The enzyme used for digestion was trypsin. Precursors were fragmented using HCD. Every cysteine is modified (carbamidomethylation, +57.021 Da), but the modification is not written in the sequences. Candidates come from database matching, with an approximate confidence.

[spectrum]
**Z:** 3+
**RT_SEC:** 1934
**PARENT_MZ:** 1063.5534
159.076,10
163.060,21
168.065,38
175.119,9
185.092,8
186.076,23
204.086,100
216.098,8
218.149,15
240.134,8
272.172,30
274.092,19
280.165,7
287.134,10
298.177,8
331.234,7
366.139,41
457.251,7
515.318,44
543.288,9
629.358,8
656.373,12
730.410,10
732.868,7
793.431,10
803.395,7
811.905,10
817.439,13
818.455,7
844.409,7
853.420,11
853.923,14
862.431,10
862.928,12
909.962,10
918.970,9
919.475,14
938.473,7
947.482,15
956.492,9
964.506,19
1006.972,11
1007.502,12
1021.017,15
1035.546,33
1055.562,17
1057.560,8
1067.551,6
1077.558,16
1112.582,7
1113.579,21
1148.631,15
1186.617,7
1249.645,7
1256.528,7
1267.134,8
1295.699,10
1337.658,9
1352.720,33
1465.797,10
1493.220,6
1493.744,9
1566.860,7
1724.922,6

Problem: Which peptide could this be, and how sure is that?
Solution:
1. TGQKQLHYVGHSQGTTIGFIAFSTNPSLAK - 99%

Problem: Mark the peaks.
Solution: 515.318 -> y5, 1352.720 -> y13, 1035.546 -> y10, 964.506 -> y9, 1055.562 -> b9, 1077.558 -> b20++, 218.149 -> y2, 1021.017 -> b19++, 947.482 -> b18++, 1148.631 -> y11, 853.923 -> b16-NH3++, 919.475 -> b17++ iso1, 817.439 -> y8, 656.373 -> b6, 862.928 -> b16++ iso1, 853.420 -> b16-H2O++, 730.410 -> y7, 1465.797 -> y14, 909.962 -> b17-H2O++, 793.431 -> b7, 811.905 -> b15++, 862.431 -> b16++, 159.076 -> b2, 287.134 -> b3, 1295.699 -> y12, 918.970 -> b17++, 543.288 -> b5, 956.492 -> b8, 185.092 -> PS internal, 629.358 -> y6, 1057.560 -> precursor-H2O+++, 1267.134 -> y24++, 298.177 -> PSL internal, 216.098 -> SQ internal, 732.868 -> b13++, 1566.860 -> y15, 1249.645 -> b11, 331.234 -> y3, 1112.582 -> b10, 1186.617 -> b22++, 803.395 -> b15-NH3++, 280.165 -> PSL-H2O internal, 1067.551 -> y21++, 1724.922 -> y17

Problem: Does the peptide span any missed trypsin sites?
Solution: The enzyme failed to cut after K4, giving a count of 1.

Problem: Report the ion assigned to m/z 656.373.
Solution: m/z 656.373 is b6: the first 6 residues (TGQKQL), charge 1+.

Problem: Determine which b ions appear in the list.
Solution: b2, b3, b5, b6, b7, b8, b9, b10, b11, b13, b15, b16, b17, b18, b19, b20 and b22.

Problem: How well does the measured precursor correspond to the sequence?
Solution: The error is -1.0 ppm relative to the theoretical m/z of 1063.5544.